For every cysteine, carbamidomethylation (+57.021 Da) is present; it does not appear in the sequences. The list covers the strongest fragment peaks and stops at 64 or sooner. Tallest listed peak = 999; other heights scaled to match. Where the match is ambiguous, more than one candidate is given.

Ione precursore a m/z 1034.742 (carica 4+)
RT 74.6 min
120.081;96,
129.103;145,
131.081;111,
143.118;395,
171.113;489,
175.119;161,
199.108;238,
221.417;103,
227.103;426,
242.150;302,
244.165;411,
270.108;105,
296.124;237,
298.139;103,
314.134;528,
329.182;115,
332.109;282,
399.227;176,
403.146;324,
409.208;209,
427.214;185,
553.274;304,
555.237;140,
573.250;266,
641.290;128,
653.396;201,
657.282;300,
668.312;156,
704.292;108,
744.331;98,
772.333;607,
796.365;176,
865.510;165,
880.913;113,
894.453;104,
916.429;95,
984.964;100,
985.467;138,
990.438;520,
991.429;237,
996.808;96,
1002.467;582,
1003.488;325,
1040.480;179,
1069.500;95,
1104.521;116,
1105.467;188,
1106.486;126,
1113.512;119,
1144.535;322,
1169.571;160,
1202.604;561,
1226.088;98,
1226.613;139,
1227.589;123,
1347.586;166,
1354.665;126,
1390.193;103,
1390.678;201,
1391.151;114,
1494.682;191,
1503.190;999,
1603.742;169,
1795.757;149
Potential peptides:
- AVASEDMPESLPEAEQLLQQHAGIKDEIDGHQDSYQR via the M+1 peak, probability 90%
Molecular formula: C174H272N50O65S; Theoretical neutral mass: 4133.9236 Da; Taxon: Homo sapiens
Annotated peaks:
314.134: int(PES)
990.438: y8
171.113: b2
143.118: a2
403.146: int(ASED)
553.274: y4
242.150: b3
332.109: int(SED)
573.250: b6
296.124: int(PES-H2O)
1105.467: y9
1040.480: y18-NH3^2
796.365: y6
1347.586: y11
175.119: y1
1169.571: y20^2
555.237: b6-H2O
985.467: y17^2 isotope
1354.665: y23^2
1104.521: y19-NH3^2
329.182: b4
880.913: y15^2
704.292: b7
298.139: int(PEA)
1390.193: y24^2
984.964: y17^2
1226.088: y21^2
916.429: y16^2

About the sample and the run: Sample from Homo sapiens. The sample: material: liver tissue; method: LC-MS/MS, Q Exactive HF. The sample was digested using trypsin. Method used for fragmentation: HCD.